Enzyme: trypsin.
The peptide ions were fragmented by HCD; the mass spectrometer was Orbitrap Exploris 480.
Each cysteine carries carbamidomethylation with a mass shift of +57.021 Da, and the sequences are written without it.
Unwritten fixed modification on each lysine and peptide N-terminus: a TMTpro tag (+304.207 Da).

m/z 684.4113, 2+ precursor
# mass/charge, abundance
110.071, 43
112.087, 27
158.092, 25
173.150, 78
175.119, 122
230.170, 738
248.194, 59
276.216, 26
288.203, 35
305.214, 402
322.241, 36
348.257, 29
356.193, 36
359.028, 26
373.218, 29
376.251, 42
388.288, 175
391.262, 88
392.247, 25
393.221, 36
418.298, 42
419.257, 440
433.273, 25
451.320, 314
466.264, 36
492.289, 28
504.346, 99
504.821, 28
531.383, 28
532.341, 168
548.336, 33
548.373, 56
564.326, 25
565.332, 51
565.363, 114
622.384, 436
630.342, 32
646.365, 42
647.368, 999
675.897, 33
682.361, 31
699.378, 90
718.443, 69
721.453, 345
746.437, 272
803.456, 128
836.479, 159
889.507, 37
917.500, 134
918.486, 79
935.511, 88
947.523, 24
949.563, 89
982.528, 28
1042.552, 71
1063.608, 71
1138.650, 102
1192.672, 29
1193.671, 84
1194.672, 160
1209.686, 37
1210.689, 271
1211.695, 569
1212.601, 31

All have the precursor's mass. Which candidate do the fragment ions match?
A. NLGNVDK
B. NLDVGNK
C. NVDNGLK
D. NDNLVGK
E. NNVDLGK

Candidate B.

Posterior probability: 0.99
Matched peaks: y1 (451.32), y2 (565.36), y3 (622.38), y4 (721.45), y5 (836.48), y6 (949.56), b1 (419.26), b2 (532.34), b3 (647.37), b4 (746.44), b5 (803.46), b6 (917.50), y2-NH3 (548.34), b3-NH3 (630.34), a1 (391.26), a2 (504.35), a4 (718.44), a6 (889.51), precursor-NH3++ (675.90), tag ion (305.21)